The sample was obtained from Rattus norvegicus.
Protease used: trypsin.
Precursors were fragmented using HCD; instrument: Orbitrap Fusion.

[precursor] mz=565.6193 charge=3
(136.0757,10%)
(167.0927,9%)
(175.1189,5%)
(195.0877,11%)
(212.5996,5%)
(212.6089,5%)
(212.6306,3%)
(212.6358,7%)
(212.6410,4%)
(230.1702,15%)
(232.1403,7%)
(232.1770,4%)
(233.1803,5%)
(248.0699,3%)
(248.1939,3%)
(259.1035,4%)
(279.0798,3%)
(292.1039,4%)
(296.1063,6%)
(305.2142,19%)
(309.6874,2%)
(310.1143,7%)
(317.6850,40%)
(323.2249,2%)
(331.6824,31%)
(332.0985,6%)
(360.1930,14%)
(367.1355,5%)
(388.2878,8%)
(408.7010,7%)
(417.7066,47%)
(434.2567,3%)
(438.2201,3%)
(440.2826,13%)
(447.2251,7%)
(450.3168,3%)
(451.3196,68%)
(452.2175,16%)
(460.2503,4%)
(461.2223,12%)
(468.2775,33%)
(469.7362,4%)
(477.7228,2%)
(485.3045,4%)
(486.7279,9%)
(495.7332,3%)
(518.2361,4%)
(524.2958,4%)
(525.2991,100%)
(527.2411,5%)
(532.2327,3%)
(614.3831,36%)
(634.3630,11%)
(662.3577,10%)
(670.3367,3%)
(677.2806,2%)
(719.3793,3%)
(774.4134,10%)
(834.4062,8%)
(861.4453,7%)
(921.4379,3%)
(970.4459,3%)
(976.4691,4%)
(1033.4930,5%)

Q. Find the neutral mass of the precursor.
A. It is 1693.836 Da, since (m/z − 1.00728) × 3 gives that value.

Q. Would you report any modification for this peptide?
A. Yes, this peptide has a TMTpro tag on the N-terminus, carbamidomethylation on C7 and a TMTpro tag on K9.

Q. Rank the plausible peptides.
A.
1. [+304.2071]-YGHGDSC[+57.0215]YK[+304.2071] (99%)

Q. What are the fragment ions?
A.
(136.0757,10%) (immonium Y)
(167.0927,9%) (internal GH-CO)
(175.1189,5%) (unknown)
(195.0877,11%) (internal GH)
(212.5996,5%) (unknown)
(212.6089,5%) (unknown)
(212.6306,3%) (unknown)
(212.6358,7%) (unknown)
(212.6410,4%) (unknown)
(230.1702,15%) (unknown)
(232.1403,7%) (unknown)
(232.1770,4%) (unknown)
(233.1803,5%) (unknown)
(248.0699,3%) (internal SC[+57.0215])
(248.1939,3%) (unknown)
(259.1035,4%) (unknown)
(279.0798,3%) (unknown)
(292.1039,4%) (unknown)
(296.1063,6%) (unknown)
(305.2142,19%) (tag ion)
(309.6874,2%) (unknown)
(310.1143,7%) (internal HGD)
(317.6850,40%) (unknown)
(323.2249,2%) (unknown)
(331.6824,31%) (b3++)
(332.0985,6%) (unknown)
(360.1930,14%) (b4++)
(367.1355,5%) (internal GHGD)
(388.2878,8%) (unknown)
(408.7010,7%) (b5-H2O++)
(417.7066,47%) (b5++)
(434.2567,3%) (unknown)
(438.2201,3%) (unknown)
(440.2826,13%) (a1)
(447.2251,7%) (unknown)
(450.3168,3%) (unknown)
(451.3196,68%) (y1)
(452.2175,16%) (b6-H2O++)
(460.2503,4%) (unknown)
(461.2223,12%) (b6++)
(468.2775,33%) (b1)
(469.7362,4%) (unknown)
(477.7228,2%) (unknown)
(485.3045,4%) (unknown)
(486.7279,9%) (unknown)
(495.7332,3%) (unknown)
(518.2361,4%) (unknown)
(524.2958,4%) (unknown)
(525.2991,100%) (b2)
(527.2411,5%) (unknown)
(532.2327,3%) (b7-H2O++)
(614.3831,36%) (y2)
(634.3630,11%) (a3)
(662.3577,10%) (b3)
(670.3367,3%) (unknown)
(677.2806,2%) (unknown)
(719.3793,3%) (b4)
(774.4134,10%) (y3)
(834.4062,8%) (b5)
(861.4453,7%) (y4)
(921.4379,3%) (b6)
(970.4459,3%) (unknown)
(976.4691,4%) (y5)
(1033.4930,5%) (y6)